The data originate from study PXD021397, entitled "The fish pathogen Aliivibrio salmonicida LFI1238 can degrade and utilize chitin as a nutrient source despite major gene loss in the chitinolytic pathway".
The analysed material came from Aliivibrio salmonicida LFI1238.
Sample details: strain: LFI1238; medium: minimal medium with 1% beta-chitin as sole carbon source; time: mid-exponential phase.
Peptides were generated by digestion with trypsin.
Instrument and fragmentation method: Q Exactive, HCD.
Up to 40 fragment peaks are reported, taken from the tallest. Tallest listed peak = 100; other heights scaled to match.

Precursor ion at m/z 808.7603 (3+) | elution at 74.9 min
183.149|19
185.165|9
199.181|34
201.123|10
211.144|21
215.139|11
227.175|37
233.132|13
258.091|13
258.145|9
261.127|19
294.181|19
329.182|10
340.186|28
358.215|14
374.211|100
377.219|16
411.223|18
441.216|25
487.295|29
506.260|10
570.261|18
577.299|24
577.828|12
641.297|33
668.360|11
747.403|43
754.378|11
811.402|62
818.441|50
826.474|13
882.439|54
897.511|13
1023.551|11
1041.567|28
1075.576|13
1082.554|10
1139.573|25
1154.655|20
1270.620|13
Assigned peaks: 183.149 is int LP-CO, 199.181 is a2, 201.123 is int SI, 211.144 is int LP, 227.175 is b2, 233.132 is int IM(+15.99)-CO, 258.145 is int SGL, 261.127 is int IM(+15.99), 294.181 is y2, 329.182 is int ASGL, 340.186 is int PLE, 374.211 is b3, 377.219 is y3-CH4SO, 411.223 is int PLEA, 441.216 is y3, 487.295 is b4, 506.260 is y4-CH4SO, 570.261 is y4, 577.299 is y5-CH4SO, 641.297 is y5, 747.403 is y7-CH4SO, 754.378 is y6, 811.402 is y7, 818.441 is y8-CH4SO, 826.474 is b7, 882.439 is y8, 897.511 is b8, 1023.551 is b10-H2O, 1041.567 is b10, 1075.576 is y11-CH4SO, 1082.554 is y10, 1139.573 is y11, 1154.655 is b11, 1270.620 is y12
Putative peptide: IIM(+15.99)LPLEASGLMGSIAGIAEM(+15.99)FK
Reliability: 99%
Competing matches: none found
Mods: oxidation on M3 and oxidation on M21 | Matched intensity: 92% | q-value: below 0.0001 | From protein: Protein QmcA (VSAL_II0280, B6EQQ6) | Residues: 278-300 | Measured neutral mass: 2423.259 Da